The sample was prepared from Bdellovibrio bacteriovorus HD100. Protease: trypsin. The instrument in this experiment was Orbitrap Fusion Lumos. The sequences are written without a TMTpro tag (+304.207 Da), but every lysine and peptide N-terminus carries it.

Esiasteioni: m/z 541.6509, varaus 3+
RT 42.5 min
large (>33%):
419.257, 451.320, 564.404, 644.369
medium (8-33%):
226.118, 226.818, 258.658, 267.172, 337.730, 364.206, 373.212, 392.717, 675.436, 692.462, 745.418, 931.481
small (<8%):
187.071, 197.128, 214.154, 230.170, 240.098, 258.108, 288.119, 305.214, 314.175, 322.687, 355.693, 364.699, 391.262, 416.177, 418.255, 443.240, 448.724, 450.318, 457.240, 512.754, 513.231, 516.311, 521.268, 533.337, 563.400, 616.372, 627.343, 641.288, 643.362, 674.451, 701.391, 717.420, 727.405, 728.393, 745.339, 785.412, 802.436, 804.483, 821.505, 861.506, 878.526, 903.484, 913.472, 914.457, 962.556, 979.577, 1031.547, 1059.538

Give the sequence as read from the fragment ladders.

The 3+ precursor at m/z 541.6509 corresponds to a neutral mass of 1621.931 Da.

y series, read from the C-terminus, starting from water plus a proton (19.018):
y1 451.320: +432.302 = K(+304.21)
y2 564.404: +113.084 = L/I
y3 692.462: +128.058 = Q
y4 821.505: +129.043 = E
y5 878.526: +57.021 = G
y6 979.577: +101.051 = T
From the final y ion to the whole peptide (MH+): 643.36 = an unread stretch

b ladder, read from the N-terminal end, beginning with a proton (1.007):
b1 419.257: +418.250 = N with the terminal +304.21
b2 516.311: +97.054 = P
b3 644.369: +128.058 = Q
b4 745.418: +101.049 = T
b5 802.436: +57.018 = G
b6 931.481: +129.045 = E
b7 1059.538: +128.057 = Q
From the last b ion to the whole peptide (MH+, less water): 545.39 = tentatively K(+304.21) + L/I, order unknown

The peptide NPQTGEQIK is the match, with a theoretical mass of 1621.928 Da. These steps cannot tell L from I.

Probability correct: 0.99
Labelled peaks:
ion	m/z
y1	451.320
y2	564.404
y3	692.462
y4	821.505
y5	878.526
y6	979.577
b1	419.257
b2	516.311
b3	644.369
b4	745.418
b5	802.436
b6	931.481
b7	1059.538
y3-H2O	674.451
y3-NH3	675.436
y4-NH3	804.483
y5-NH3	861.506
y6-NH3	962.556
b3-NH3	627.343
b4-H2O	727.405
b4-NH3	728.393
b5-NH3	785.412
b6-H2O	913.472
b6-NH3	914.457
a1	391.262
a3	616.372
a4	717.420
a6	903.484
a7	1031.547
internal GE	187.071
internal PQ	226.118
internal EQ-H2O	240.098
internal EQ	258.108
internal TGE	288.119
internal QTGE	416.177
internal PQTGE	513.231
internal PQTGEQ	641.288
intact tag	305.214